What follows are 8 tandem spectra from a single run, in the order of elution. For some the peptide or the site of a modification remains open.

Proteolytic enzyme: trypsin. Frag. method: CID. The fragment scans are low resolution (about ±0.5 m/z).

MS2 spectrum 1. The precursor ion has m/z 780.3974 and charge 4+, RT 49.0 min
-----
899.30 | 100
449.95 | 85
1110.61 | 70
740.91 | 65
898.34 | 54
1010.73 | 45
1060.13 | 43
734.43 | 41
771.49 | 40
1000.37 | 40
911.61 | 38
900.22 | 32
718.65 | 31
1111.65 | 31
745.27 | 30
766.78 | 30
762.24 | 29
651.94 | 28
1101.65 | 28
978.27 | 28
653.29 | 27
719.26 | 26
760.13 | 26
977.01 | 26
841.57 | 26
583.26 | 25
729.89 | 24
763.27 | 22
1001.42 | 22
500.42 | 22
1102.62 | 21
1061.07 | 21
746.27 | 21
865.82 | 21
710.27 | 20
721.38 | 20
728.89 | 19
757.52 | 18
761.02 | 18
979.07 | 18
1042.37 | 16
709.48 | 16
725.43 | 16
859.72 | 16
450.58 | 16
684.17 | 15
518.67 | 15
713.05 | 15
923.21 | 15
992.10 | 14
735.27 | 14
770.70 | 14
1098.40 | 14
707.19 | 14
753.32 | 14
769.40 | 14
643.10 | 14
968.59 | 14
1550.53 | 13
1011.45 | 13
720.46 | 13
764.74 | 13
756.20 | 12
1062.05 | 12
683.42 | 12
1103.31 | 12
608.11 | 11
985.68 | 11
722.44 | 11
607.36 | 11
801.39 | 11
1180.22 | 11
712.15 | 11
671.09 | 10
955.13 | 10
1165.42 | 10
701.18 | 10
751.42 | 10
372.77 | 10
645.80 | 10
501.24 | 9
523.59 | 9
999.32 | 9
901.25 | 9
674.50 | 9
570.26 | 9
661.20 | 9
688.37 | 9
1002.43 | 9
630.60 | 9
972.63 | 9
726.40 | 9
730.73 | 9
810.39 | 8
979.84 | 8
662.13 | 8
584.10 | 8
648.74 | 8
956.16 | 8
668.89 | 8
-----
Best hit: ALSDHHVYLEGTLLKPNMVTPGHAC(cam)TQK at M+1, 0.90
Explained peaks: 607.36 -> y5 | 801.39 -> y7 | 898.34 -> y8 | 449.95 -> y8++ | 999.32 -> y9 | 500.42 -> y9++ | 841.57 -> y15++ | 977.01 -> y18++ | 911.61 -> y24+++ | 661.20 -> b6 | 1165.42 -> b10 | 583.26 -> b10++ | 1010.73 -> b18++ | 1060.13 -> b19++ | 1110.61 -> b20++ | 740.91 -> b20+++ | 1098.40 -> y10 or y20++

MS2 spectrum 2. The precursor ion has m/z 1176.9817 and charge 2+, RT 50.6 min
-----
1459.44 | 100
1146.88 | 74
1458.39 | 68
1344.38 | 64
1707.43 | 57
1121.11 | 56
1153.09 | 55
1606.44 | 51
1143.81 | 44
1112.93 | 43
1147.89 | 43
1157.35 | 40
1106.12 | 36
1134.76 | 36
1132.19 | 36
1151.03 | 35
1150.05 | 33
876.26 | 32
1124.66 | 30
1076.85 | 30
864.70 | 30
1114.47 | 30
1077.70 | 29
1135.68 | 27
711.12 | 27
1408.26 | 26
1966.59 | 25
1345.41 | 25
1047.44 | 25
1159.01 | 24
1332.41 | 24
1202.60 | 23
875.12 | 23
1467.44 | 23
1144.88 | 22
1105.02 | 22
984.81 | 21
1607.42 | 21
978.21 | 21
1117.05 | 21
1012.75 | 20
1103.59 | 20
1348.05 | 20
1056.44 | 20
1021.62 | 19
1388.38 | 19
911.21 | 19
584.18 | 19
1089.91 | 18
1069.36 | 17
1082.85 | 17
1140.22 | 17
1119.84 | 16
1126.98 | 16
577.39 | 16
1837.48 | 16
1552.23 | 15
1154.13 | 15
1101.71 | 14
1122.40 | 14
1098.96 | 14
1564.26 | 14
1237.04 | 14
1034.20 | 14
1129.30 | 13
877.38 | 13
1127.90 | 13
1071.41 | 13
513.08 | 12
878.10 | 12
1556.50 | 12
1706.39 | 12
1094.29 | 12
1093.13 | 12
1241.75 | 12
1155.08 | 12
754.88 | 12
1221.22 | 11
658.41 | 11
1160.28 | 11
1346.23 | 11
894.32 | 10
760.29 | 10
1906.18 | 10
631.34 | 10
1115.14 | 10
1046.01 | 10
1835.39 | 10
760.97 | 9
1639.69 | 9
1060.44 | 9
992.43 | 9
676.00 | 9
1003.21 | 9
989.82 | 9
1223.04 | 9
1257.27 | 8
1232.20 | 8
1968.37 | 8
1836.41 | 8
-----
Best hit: VSVC(cam)AETFN(deam)PDEEEEDNDPR, 0.45; alternatively VSVC(cam)AETFNPDEEEEDNDPR at M+1, 0.45
Explained peaks (best match): 1003.21 -> y8 | 1132.19 -> y9 | 1344.38 -> y11 | 1459.44 -> y12 | 1606.44 -> y13 | 1707.43 -> y14 | 1034.20 -> y17++ | 894.32 -> b8 | 1106.12 -> b10 | 1221.22 -> b11 | 1966.59 -> b17 | 1115.14 -> y9-NH3 | 876.26 -> b8-H2O | 1332.41 -> b12-H2O | 877.38 -> b8-H2O 13C | 1345.41 -> y11 13C | 1607.42 -> y13 13C

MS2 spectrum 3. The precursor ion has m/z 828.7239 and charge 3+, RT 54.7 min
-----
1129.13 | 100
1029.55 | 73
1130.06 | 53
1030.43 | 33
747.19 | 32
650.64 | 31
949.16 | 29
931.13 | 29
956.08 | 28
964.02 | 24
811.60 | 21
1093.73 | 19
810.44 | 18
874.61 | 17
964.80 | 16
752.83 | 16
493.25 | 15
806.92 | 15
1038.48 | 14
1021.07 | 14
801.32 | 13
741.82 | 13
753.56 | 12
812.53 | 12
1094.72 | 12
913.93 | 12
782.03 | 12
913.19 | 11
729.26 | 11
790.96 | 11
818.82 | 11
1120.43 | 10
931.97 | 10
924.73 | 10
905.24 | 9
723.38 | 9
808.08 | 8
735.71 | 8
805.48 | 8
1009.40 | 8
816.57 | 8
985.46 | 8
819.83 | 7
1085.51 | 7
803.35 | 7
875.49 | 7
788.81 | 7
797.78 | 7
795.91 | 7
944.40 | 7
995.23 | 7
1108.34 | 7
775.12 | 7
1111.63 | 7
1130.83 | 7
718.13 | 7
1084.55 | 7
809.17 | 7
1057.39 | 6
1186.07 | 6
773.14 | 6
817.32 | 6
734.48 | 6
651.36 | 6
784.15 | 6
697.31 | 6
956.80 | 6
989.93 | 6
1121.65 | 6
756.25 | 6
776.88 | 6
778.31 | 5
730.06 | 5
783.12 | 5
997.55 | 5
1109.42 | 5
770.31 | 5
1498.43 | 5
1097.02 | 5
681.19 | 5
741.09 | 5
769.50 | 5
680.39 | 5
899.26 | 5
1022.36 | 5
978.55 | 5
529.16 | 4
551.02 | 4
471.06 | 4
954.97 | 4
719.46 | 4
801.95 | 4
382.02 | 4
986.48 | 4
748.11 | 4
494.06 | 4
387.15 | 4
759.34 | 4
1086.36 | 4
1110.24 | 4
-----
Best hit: ILAQMTGTEYM(ox)QDPDEEALRR at M+1, 0.90
Explained peaks: 985.46 -> y8 | 493.25 -> y8++ | 964.02 -> y16++ | 1029.55 -> y17++ | 1093.73 -> y18++ | 1129.13 -> y19++ | 790.96 -> y20+++ | 816.57 -> b8 | 747.19 -> y19-H2O+++ | 986.48 -> y8 13C

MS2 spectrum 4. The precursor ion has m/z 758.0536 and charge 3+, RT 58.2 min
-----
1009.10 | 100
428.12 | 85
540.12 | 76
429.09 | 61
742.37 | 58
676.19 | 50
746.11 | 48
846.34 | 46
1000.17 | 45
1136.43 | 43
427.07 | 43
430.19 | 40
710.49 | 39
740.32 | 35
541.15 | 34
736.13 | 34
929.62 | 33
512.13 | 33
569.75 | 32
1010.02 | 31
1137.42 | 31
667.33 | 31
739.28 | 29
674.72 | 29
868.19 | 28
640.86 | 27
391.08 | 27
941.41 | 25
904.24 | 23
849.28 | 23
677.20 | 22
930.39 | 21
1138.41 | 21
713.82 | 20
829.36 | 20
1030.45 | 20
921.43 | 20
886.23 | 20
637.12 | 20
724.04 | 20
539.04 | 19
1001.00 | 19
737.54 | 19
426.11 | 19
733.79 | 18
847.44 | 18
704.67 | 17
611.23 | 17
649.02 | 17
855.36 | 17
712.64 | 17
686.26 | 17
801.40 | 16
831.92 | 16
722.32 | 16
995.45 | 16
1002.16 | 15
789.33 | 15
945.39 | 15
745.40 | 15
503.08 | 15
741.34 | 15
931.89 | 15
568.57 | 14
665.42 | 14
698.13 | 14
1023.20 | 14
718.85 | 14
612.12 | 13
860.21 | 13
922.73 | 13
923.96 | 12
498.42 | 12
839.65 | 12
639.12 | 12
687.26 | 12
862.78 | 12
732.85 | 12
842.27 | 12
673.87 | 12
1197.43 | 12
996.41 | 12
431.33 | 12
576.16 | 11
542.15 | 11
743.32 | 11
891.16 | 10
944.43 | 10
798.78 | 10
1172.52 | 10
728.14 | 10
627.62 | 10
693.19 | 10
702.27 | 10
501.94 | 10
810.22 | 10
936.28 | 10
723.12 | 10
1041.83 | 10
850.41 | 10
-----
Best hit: not identified

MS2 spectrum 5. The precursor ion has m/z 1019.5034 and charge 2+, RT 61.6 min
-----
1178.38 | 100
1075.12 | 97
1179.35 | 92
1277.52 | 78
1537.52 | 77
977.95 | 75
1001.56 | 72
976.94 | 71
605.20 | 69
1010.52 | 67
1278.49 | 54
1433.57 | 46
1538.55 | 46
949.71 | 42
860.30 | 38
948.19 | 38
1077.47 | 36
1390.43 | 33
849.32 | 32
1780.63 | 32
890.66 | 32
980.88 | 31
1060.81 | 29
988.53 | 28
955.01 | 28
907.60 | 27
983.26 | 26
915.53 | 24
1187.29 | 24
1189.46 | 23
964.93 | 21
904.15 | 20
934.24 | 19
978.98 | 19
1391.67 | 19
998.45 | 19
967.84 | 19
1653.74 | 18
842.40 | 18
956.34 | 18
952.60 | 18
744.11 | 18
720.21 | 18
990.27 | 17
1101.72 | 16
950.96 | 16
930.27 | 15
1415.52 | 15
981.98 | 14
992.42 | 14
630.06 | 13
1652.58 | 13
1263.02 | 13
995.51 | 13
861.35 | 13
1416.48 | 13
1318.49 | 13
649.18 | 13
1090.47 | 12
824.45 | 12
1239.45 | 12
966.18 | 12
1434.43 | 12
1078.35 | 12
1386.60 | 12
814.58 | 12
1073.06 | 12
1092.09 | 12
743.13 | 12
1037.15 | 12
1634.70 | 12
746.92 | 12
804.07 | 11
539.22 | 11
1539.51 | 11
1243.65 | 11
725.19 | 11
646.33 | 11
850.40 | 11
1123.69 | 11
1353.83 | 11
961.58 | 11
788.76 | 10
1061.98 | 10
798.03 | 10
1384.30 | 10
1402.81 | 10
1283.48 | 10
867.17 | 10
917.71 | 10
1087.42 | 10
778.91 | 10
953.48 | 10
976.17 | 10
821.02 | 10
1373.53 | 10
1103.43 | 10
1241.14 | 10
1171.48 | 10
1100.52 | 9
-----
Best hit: Q(deam)KGADFLVTEVEN(deam)GGSLGSK, 0.98
Explained peaks: 605.20 -> y7 | 720.21 -> y8 | 849.32 -> y9 | 948.19 -> y10 | 1077.47 -> y11 | 539.22 -> y11++ | 1178.38 -> y12 | 1277.52 -> y13 | 1390.43 -> y14 | 1537.52 -> y15 | 1652.58 -> y16 | 1780.63 -> y18 | 890.66 -> y18++ | 955.01 -> y19++ | 860.30 -> b8 | 1090.47 -> b10 | 1189.46 -> b11 | 1318.49 -> b12 | 1433.57 -> b13 | 930.27 -> y10-H2O | 1373.53 -> y14-NH3 | 630.06 -> b6-H2O | 743.13 -> b7-H2O | 744.11 -> b7-NH3 | 842.40 -> b8-H2O | 1171.48 -> b11-H2O | 1415.52 -> b13-H2O | 1634.70 -> b16 or y16-H2O | 1010.52 -> prec-H2O++ | 850.40 -> y9 13C | 861.35 -> b8 13C | 1078.35 -> y11 13C | 1179.35 -> y12 13C | 1278.49 -> y13 13C | 1434.43 -> b13 13C | 1538.55 -> y15 13C

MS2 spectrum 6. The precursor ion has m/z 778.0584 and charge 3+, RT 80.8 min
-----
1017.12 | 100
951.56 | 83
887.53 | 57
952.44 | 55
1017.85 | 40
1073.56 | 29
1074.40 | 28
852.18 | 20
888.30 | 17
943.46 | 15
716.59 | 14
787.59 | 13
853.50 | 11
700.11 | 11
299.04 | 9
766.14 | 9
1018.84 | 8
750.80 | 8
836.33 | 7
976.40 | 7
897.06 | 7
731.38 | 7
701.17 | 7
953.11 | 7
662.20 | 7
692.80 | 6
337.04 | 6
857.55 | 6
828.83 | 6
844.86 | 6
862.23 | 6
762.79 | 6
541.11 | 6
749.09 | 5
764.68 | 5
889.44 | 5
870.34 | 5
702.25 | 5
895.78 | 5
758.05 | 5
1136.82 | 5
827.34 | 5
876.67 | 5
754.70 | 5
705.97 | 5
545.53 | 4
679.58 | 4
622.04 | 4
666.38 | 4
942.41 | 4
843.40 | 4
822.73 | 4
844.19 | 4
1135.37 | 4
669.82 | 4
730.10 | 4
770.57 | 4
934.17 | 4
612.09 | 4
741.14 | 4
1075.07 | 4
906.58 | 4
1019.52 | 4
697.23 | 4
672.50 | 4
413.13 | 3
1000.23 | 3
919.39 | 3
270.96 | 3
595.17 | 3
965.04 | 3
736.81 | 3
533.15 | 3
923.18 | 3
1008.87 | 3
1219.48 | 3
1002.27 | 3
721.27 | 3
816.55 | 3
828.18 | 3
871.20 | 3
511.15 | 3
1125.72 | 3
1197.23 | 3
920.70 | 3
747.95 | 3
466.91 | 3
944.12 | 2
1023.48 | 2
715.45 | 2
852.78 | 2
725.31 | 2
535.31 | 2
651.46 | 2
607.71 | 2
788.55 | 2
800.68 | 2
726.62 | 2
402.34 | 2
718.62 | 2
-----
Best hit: ANLMQAEIEELRASLEQTER at M+1, 0.90
Explained peaks: 787.59 -> y13++ | 852.18 -> y14++ | 887.53 -> y15++ | 951.56 -> y16++ | 1017.12 -> y17++ | 1073.56 -> y18++ | 299.04 -> b3 | 700.11 -> b12++ | 853.50 -> b8-H2O

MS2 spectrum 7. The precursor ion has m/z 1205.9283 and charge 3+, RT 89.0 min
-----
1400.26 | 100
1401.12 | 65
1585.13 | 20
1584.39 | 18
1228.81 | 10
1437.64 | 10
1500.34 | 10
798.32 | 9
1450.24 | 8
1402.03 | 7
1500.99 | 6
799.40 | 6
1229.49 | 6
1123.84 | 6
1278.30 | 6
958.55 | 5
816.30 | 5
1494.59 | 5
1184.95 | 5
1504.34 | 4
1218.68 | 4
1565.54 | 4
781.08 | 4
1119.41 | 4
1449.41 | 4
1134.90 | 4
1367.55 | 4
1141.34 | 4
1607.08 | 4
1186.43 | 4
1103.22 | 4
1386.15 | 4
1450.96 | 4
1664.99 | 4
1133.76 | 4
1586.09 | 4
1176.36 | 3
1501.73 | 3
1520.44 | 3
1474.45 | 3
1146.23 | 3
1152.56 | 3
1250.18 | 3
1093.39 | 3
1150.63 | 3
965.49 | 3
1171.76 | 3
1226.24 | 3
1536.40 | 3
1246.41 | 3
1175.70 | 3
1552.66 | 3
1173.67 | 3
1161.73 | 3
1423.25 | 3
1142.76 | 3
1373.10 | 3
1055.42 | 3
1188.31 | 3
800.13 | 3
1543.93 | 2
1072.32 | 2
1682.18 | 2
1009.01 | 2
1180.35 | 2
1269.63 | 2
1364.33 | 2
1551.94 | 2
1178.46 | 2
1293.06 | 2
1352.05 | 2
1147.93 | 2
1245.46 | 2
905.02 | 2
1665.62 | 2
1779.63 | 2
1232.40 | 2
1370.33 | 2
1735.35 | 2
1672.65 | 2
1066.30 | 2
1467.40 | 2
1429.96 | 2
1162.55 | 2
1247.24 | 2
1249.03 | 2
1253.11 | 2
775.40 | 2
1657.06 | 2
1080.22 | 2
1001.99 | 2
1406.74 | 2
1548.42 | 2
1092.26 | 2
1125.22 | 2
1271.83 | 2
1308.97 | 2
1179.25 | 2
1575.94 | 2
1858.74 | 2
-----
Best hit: LADDVDLEQVANETHGHVGADLAALCSEAALQAIR, 0.75
Explained peaks: 958.55 -> y9 | 1551.94 -> y30++ | 1228.81 -> y12-NH3 | 1152.56 -> b11-NH3 | 1437.64 -> b28++ or y28++

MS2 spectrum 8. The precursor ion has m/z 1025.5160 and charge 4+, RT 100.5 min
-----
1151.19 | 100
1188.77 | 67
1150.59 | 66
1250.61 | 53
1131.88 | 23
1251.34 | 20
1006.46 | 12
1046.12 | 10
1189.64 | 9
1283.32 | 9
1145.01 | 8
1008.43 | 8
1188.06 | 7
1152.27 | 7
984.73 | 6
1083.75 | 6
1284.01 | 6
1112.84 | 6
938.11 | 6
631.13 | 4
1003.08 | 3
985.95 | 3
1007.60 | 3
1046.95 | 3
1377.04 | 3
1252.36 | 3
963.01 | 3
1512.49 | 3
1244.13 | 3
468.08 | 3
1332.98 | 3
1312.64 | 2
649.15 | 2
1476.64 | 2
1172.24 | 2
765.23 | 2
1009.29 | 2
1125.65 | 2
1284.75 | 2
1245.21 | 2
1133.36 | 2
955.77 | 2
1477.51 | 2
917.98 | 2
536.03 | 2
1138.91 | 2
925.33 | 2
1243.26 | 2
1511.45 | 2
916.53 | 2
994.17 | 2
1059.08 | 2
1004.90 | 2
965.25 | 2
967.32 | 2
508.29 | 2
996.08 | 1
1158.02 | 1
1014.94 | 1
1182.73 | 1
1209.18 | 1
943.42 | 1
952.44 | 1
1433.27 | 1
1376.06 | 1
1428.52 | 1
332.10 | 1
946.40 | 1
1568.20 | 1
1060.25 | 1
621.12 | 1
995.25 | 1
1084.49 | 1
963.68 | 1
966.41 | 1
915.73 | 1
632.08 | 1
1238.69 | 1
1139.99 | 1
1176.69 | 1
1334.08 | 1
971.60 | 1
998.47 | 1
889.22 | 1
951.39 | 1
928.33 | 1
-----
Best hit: YSVWIGGSILASLSTFQQMWITKQEYDEAGPSIVHR at M+1, 0.45; alternatively YSVWIGGSILASLSTFQQ(deam)MWITKQEYDEAGPSIVHR, 0.30; alternatively YSVWIGGSILASLSTFQ(deam)QMWITKQEYDEAGPSIVHR, 0.10
Explained peaks (best match): 1332.98 -> y22++ | 984.73 -> y25+++ | 1008.43 -> y26+++ | 1046.12 -> y27+++ | 1083.75 -> y28+++ | 1112.84 -> y29+++ | 1131.88 -> y30+++ | 1150.59 -> y31+++ | 1250.61 -> y33+++ | 1283.32 -> y34+++ | 1312.64 -> y35+++ | 649.15 -> b5